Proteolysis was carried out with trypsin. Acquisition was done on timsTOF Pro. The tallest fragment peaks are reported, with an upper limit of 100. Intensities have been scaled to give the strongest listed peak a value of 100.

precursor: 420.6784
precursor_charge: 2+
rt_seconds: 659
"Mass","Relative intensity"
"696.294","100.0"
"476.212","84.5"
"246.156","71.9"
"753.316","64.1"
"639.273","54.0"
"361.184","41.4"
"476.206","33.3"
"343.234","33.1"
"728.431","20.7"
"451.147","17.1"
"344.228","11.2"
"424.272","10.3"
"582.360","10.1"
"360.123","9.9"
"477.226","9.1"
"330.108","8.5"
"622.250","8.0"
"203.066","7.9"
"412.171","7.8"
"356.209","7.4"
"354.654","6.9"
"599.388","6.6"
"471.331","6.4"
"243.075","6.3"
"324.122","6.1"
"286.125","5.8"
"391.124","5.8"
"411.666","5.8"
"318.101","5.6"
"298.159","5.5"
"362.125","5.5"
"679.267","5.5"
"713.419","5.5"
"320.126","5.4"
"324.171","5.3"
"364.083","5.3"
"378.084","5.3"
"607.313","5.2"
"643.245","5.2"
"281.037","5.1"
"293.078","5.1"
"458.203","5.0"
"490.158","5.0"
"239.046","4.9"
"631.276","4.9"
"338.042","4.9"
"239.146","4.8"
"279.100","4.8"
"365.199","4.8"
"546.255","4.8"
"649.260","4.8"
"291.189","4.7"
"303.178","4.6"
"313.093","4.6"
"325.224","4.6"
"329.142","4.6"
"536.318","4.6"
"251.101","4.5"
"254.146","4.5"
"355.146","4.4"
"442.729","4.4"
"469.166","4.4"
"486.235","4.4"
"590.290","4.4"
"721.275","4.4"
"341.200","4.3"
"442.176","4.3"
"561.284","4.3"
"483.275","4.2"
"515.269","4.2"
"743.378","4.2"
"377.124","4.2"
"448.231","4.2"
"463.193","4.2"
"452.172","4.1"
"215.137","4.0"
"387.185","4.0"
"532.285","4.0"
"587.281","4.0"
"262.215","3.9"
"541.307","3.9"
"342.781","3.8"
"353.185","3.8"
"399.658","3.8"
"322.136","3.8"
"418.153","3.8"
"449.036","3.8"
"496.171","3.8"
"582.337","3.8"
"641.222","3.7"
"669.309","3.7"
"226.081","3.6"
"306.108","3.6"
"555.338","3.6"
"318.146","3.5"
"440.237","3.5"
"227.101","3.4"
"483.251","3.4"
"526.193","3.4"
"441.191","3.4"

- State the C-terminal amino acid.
  R, that is, arginine.

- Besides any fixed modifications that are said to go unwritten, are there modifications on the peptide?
  Negative.

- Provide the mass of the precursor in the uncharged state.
  839.342 Da, the result of (m/z minus 1.00728) times 2.

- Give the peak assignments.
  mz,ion
246.16,y2 +AR
361.18,y3 +D
476.21,y4 +D
639.27,y5 +Y
696.29,y6 +G
753.32,y7 +G
458.20,y4-H2O
622.25,y5-NH3
679.27,y6-NH3
251.10,int(YD-CO)
279.10,int(YD)
451.15,int(GYDD)

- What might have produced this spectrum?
  SGGYDDAR
Confidence in the match: near certain, 99%
Not ruled out: none close
Likely co-fragmented peptide: LEQKPVK (2+), giving y3 343.23, y4 471.33, y5 599.39, y6 728.43